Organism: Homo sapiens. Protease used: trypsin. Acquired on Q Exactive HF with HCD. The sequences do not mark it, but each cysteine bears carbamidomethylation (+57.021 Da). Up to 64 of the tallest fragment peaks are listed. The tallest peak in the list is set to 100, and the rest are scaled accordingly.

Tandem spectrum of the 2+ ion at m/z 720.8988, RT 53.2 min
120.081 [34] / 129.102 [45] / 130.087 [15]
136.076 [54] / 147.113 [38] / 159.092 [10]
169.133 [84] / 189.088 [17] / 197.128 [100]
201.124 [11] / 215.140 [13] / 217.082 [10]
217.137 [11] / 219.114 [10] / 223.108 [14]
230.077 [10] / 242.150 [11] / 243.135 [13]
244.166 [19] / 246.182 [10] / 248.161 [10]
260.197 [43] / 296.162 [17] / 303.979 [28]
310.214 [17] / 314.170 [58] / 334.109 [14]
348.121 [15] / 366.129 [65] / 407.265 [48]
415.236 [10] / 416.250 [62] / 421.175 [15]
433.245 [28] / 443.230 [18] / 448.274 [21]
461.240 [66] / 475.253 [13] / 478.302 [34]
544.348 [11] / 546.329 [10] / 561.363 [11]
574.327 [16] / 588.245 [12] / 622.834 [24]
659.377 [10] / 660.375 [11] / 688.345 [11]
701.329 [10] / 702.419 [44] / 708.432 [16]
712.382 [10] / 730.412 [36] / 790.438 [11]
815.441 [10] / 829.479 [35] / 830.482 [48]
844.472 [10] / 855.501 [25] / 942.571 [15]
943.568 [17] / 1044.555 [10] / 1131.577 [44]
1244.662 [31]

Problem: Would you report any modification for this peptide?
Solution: No reportable modification.

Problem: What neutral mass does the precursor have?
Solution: A neutral mass of 1439.783 Da follows from (m/z − 1.00728) × 2.

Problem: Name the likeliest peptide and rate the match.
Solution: PVISAENWKPATK (prob. 99%)

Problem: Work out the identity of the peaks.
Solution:
y1 147.113
y2 248.161
y4 416.250
y5 544.348
y7 844.472
y9 1044.555
y10 1131.577
y11 1244.662
y11^2 622.834
b2 197.128
b3 310.214
y1-18 129.102
y1-17 130.087
a2 169.133
prec-17^2 712.382
W immonium 159.092

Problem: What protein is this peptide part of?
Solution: Ubiquitin-conjugating enzyme E2 L3 (UBE2L3, P68036), residues 88 to 100; number of other genes with the same peptide: 1.

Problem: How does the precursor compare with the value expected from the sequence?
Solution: theoretical_mz=720.8959; error=+4.0 ppm.

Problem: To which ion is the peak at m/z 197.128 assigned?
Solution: m/z 197.128 is assigned as b2, that is, the first 2 residues (PV), charge 1+.

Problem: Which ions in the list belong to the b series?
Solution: b2 and b3.